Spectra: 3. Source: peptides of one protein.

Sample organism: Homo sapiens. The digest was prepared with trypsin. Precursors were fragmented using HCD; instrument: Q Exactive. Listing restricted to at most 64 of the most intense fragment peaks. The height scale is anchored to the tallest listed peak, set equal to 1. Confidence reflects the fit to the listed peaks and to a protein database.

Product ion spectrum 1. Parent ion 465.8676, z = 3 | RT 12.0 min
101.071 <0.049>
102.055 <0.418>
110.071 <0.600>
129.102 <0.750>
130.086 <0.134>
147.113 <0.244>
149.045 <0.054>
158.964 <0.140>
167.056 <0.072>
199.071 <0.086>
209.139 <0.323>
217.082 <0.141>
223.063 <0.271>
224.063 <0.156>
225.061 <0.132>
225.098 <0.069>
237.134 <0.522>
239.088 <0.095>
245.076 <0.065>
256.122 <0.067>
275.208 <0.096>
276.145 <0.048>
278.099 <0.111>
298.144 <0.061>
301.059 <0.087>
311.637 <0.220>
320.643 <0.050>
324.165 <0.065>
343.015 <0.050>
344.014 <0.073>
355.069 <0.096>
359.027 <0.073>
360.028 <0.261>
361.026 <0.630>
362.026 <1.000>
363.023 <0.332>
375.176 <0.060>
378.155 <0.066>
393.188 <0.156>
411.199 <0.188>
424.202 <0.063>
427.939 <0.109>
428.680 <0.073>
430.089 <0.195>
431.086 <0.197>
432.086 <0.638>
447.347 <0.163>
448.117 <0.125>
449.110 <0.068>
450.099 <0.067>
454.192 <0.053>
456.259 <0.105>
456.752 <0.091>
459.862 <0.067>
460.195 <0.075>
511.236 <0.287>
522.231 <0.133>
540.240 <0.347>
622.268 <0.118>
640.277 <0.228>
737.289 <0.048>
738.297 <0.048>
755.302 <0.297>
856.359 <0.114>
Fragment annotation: 102.055 (E immonium), 110.071 (H immonium), 129.102 (y(1)-H2O), 130.086 (y(1)-NH3), 147.113 (y(1)), 209.139 (a(2)), 237.134 (b(2)), 256.122 (y(4)++), 275.208 (y(2)), 311.637 (y(5)-H2O++), 320.643 (y(5)++), 324.165 (b(3)), 378.155 (y(6)++), 393.188 (b(4)-H2O), 411.199 (b(4)), 424.202 (y(3)), 428.680 (y(7)++), 459.862 (p-H2O+++), 460.195 (p-NH3+++), 511.236 (y(4)), 522.231 (b(5)-H2O), 540.240 (b(5)), 622.268 (y(5)-H2O), 640.277 (y(5)), 737.289 (y(6)-H2O), 738.297 (b(7)-H2O), 755.302 (y(6)), 856.359 (y(7))
Top hit: HVSSETDESC(+45.99)KK [firm]

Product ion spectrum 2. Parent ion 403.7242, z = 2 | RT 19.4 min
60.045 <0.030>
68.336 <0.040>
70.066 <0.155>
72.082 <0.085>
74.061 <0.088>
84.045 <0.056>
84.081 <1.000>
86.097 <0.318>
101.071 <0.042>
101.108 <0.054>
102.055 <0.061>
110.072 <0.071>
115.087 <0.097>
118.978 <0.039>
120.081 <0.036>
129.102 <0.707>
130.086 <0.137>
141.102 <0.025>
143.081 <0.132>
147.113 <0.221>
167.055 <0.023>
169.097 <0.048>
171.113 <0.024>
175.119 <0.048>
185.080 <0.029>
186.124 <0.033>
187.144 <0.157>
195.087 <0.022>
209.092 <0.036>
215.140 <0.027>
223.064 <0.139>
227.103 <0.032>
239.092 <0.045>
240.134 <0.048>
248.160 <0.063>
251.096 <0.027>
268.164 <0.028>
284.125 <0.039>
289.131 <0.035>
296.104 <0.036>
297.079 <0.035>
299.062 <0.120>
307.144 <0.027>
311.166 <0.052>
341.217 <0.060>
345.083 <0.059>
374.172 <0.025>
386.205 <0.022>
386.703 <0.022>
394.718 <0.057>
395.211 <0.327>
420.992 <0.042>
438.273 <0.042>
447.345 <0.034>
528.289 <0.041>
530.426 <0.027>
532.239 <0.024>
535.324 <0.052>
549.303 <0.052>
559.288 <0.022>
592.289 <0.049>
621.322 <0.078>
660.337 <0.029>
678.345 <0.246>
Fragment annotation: 70.066 (P immonium), 74.061 (T immonium), 84.045 (E-H2O immonium), 84.081 (K-NH3 immonium), 101.108 (a(1)), 102.055 (E immonium), 120.081 (F immonium), 129.102 (y(1)-H2O), 130.086 (y(1)-NH3), 147.113 (y(1)), 169.097 (b(2)-NH3), 186.124 (b(2)), 248.160 (y(2)), 284.125 (int(GPE)), 311.166 (y(5)++), 374.172 (int(PEF)), 394.718 (p-H2O++), 395.211 (p-NH3++), 559.288 (b(5)), 621.322 (y(5)), 660.337 (b(6)), 678.345 (y(6))
Top hit: KGPEFTK [good]

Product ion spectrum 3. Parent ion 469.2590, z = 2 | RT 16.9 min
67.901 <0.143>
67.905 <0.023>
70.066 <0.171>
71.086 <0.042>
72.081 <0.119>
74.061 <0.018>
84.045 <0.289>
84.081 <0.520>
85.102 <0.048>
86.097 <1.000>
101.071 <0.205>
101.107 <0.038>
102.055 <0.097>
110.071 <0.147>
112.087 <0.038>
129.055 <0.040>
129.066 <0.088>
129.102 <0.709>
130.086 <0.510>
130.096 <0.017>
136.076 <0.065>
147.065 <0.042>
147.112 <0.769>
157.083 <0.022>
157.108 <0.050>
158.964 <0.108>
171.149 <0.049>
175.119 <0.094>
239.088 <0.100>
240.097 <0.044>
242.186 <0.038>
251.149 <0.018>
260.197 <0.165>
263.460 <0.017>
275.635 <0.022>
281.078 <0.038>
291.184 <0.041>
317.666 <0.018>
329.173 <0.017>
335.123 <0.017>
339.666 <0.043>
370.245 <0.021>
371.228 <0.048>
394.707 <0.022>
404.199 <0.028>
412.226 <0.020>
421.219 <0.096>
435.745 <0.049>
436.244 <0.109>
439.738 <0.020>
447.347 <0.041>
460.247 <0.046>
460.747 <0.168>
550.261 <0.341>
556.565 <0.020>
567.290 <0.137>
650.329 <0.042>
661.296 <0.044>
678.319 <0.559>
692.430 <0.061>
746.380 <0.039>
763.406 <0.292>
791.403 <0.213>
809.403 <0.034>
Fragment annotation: 74.061 (T immonium), 84.045 (E-H2O immonium), 84.081 (K-NH3 immonium), 86.097 (L/I immonium), 101.071 (Q immonium), 101.107 (K immonium), 102.055 (E immonium), 112.087 (R-NH3 immonium), 129.102 (y(1)-H2O), 130.086 (y(1)-NH3), 136.076 (Y immonium), 147.112 (y(1)), 242.186 (y(2)-H2O), 260.197 (y(2)), 275.635 (b(4)++), 339.666 (b(5)++), 370.245 (y(3)-H2O), 371.228 (y(3)-NH3), 421.219 (b(3)), 460.747 (p-NH3++), 550.261 (b(4)), 650.329 (a(5)), 661.296 (b(5)-NH3), 678.319 (b(5)), 763.406 (a(6)), 791.403 (b(6))
Top hit: RTYEQIK [good]

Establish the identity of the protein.
Regulation of nuclear pre-mRNA domain-containing protein 1A (RPRD1A, Q96P16).

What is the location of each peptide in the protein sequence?
KGPEFTK (73-79), HVSSETDESCKK (91-102), RTYEQIK (138-144).

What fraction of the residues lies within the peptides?
The peptides include 26 of the 312 residues of the protein (8%).